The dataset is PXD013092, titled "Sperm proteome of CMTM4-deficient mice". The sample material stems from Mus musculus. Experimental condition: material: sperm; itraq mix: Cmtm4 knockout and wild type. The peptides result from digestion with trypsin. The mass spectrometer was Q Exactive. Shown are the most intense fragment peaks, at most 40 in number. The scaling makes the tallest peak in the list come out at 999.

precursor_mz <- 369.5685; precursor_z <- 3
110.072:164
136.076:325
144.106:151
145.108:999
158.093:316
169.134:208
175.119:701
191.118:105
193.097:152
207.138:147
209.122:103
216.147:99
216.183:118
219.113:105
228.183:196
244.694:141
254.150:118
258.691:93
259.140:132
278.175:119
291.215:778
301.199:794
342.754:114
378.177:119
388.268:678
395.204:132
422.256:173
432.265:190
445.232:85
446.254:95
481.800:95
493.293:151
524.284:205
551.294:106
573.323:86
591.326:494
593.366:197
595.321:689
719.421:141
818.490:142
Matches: {"[+144.1021]-VK[+144.1021]PVGYR": 0.99}
Calculated monoisotopic mass: 1105.6851 Da | Share of listed intensity explained: 36% | Bonds covered: 4 of 6 | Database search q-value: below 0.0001 | Observed mass: 1105.684 Da | Residues whose order the peaks leave open: P3-V4, G5-Y6
Fragment assignments: 175.12 -> y1, 395.20 -> y3, 591.33 -> y5, 432.27 -> y6^2, 258.69 -> b2^2, 158.09 -> y1-17, 378.18 -> y3-17, 216.18 -> a1, 254.15 -> internal PVG, 136.08 -> immonium Y, 145.11 -> cleaved tag